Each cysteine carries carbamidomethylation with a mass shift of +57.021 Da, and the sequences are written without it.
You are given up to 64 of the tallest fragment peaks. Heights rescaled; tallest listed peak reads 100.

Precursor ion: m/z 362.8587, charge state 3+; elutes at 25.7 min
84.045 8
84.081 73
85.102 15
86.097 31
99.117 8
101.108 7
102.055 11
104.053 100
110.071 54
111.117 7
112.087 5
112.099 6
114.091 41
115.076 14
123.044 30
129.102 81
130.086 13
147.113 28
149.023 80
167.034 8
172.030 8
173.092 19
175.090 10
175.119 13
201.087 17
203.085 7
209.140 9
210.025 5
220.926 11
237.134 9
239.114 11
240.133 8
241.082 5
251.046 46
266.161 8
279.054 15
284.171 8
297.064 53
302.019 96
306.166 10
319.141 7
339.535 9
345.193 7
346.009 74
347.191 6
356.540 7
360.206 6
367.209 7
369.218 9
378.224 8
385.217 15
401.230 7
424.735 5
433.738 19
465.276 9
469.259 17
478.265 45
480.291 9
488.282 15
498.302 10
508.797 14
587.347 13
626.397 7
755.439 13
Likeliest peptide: MAEEKLTHK
Probability correct: 99%
Lower-ranked matches: none in contention
PTMs: none; Monoisotopic mass: 1085.5539 Da; Backbone bonds with an ion: 8 of 8; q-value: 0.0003; Measured neutral mass: 1085.554 Da
Assigned peaks: 104.053 (imm. M) | 129.102 (y1-H2O) | 84.081 (imm. K-NH3) | 110.071 (imm. H) | 478.265 (y8++) | 86.097 (imm. L/I) | 147.113 (y1) | 433.738 (y7-H2O++) | 469.259 (y8-H2O++) | 385.217 (y3) | 755.439 (y6) | 130.086 (y1-NH3) | 102.055 (imm. E) | 175.090 (a2) | 498.302 (y4) | 480.291 (y4-H2O) | 369.218 (y6-H2O++) | 84.045 (imm. E-H2O) | 284.171 (y2) | 266.161 (y2-H2O) | 378.224 (y6++) | 626.397 (y5) | 367.209 (y3-H2O) | 203.085 (b2) | 101.108 (imm. K)

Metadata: Species in the dataset: Homo sapiens and Mus musculus. Digestion enzyme: trypsin. The spectra were recorded on Q Exactive.